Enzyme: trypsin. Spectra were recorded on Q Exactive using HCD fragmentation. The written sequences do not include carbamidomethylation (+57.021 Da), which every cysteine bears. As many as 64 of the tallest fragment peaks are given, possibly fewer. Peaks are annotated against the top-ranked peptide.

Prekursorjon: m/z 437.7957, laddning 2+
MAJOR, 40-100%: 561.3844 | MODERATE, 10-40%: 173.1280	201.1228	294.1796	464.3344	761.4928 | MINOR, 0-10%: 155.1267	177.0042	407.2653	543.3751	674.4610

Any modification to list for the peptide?
Yep: a heavy SILAC label on K8.

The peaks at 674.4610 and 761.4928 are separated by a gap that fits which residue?
Gap: 87.0318 | Match: serine (S) | Residue mass: 87.0320

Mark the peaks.
| m/z | ion |
|---|---|
| 155.13 | y(1)+ |
| 464.33 | y(4)+ |
| 561.38 | y(5)+ |
| 674.46 | y(6)+ |
| 761.49 | y(7)+ |
| 201.12 | b(2)+ |
| 173.13 | a(2)+ |
| 294.18 | int. PPV |
| 407.27 | int. LPPV |

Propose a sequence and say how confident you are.
ISLPPVLK(+8) - 99%

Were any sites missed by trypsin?
No.

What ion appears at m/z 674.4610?
The ion y(6)+ accounts for m/z 674.4610: the last 6 residues (LPPVLK), charge 1+.